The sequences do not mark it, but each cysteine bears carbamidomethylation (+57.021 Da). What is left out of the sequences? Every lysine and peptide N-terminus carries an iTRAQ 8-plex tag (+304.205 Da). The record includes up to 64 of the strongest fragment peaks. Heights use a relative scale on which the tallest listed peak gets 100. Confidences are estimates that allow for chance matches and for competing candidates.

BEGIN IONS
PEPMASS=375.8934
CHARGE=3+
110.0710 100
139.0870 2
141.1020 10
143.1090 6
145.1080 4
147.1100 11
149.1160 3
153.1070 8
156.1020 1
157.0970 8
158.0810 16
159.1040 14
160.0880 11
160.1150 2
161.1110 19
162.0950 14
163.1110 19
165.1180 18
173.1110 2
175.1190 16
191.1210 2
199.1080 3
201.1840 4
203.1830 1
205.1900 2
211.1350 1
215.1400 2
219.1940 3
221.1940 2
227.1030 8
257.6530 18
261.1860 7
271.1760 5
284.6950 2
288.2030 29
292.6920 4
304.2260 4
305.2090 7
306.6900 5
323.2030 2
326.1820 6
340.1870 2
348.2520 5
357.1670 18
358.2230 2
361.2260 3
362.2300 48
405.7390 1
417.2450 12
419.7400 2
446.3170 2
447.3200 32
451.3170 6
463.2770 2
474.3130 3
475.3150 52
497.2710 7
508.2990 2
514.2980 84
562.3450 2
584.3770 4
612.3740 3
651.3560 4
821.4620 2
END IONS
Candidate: GLHPEIR
P(correct): 0.99
Mods: only the fixed ones; Chemical formula: C43[13C]7H84N15[15N]O13; Calculated mass: 1124.6609 Da; From protein: Helicase ATP-binding domain-containing protein (PHATRDRAFT_43406, B7FS52); Location: 1155-1161; Taxon: Phaeodactylum tricornutum; Measured neutral mass: 1124.658 Da
Assignments: 175.1190 -> y1+ +R | 288.2030 -> y2+ +I | 417.2450 -> y3+ +E | 514.2980 -> y4+ +P | 257.6530 -> y4++ | 651.3560 -> y5+ +H | 326.1820 -> y5++ | 362.2300 -> b1+ +G | 475.3150 -> b2+ +L | 612.3740 -> b3+ +H | 306.6900 -> b3++ | 419.7400 -> b5++ +PE | 271.1760 -> y2-NH3+ | 497.2710 -> y4-NH3+ | 447.3200 -> a2+ | 584.3770 -> a3+ | 199.1080 -> internal PE-CO | 227.1030 -> internal PE | 340.1870 -> internal PEI | 110.0710 -> imm. H

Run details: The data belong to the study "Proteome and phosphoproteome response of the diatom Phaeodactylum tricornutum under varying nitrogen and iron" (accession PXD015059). The origin of the sample is Phaeodactylum tricornutum. Recorded for this sample: material: cells. Cleavage enzyme: trypsin. The mass spectrometer was LTQ Orbitrap Velos.